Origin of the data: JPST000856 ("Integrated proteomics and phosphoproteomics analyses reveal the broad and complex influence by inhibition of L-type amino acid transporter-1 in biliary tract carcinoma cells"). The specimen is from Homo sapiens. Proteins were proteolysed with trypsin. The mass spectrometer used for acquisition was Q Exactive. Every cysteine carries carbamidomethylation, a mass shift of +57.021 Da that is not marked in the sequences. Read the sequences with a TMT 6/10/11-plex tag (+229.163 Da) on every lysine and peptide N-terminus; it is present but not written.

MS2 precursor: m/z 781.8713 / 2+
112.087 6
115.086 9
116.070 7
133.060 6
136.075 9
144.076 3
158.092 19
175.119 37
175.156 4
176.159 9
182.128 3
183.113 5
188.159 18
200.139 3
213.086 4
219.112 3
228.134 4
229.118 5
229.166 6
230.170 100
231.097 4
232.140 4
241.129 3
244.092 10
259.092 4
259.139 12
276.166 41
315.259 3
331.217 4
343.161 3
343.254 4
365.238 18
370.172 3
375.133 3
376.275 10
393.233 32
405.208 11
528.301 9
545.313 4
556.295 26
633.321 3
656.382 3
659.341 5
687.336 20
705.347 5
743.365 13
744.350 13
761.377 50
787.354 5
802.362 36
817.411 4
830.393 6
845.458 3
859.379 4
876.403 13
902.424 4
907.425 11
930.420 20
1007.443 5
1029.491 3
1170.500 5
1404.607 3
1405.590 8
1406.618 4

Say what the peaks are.
y1 175.119, y2 276.166, y3 405.208, y5 633.321, y6 761.377, y7 876.403, y8 1007.443, y9 1170.500, b1 393.233, b2 556.295, b3 687.336, b4 802.362, b5 930.420, b6 1029.491, y1-NH3 158.092, y2-NH3 259.139, y6-H2O 743.365, y6-NH3 744.350, y7-NH3 859.379, a1 365.238, a2 528.301, a3 659.341, a5 902.424, internal QV-CO 200.139, internal ET-H2O 213.086, internal QV 228.134, internal VE 229.118, internal ET 231.097, internal N[+0.9840]Q 244.092, internal EE 259.092, internal N[+0.9840]QV 343.161, internal MN[+0.9840]Q 375.133, imm R-NH3 112.087, imm Y 136.075, intact tag 230.170

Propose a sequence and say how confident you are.
YYMN[+0.9840]QVEETR
Reliability: high, 99%

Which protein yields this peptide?
Thimet oligopeptidase (THOP1, P52888), residues 339 to 348.